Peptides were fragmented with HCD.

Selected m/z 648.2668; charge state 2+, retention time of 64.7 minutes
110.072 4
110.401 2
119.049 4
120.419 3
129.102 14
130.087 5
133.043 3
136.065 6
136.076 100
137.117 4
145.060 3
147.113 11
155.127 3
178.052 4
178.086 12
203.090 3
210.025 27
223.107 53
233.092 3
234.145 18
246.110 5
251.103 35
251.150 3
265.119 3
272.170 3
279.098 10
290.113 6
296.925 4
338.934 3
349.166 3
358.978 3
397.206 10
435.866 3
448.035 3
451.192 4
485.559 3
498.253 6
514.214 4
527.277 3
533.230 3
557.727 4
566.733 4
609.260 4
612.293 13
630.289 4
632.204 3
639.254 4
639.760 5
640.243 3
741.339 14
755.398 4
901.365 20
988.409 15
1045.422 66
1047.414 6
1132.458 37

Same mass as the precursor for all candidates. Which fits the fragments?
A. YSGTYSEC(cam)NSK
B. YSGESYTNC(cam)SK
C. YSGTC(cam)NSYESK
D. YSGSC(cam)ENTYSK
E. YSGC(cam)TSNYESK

Final answer: D, YSGSC(cam)ENTYSK. Looking at matched b and y ions, we get 7 for A, 8 for B, 7 for C, 13 for D and 7 for E.

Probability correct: 99%
Peak annotations: 136.08 imm(Y) | 1045.42 y9 | 223.11 a2 | 1132.46 y10 | 251.10 b2 | 901.37 y7 | 234.15 y2 | 988.41 y8 | 129.10 y1-H2O | 741.34 y6 | 612.29 y5 | 147.11 y1 | 397.21 y3 | 290.11 b3-H2O | 498.25 y4 | 130.09 y1-NH3 | 639.76 parent-NH3(2+) | 514.21 y9-H2O(2+) | 557.73 y10-H2O(2+) | 566.73 y10(2+) | 451.19 y7(2+) | 639.25 parent-H2O(2+) | 265.12 int. TY | 133.04 imm(C(cam)) | 233.09 b2-H2O | 145.06 int. SG